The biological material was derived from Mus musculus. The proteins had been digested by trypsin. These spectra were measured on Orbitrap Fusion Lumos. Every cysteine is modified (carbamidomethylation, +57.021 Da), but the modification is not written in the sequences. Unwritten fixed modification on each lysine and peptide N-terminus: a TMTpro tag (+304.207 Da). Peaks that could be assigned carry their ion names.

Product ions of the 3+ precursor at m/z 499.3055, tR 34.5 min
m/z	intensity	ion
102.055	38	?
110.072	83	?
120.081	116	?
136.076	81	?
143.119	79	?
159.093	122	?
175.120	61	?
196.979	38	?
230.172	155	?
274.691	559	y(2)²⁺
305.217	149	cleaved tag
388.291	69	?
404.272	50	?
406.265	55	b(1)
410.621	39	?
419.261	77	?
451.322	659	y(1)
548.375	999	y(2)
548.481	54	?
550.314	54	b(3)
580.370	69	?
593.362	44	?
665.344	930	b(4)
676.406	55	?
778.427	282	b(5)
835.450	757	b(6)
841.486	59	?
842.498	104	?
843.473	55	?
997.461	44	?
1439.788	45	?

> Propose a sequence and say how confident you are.
#1 TGSDLGIPK	high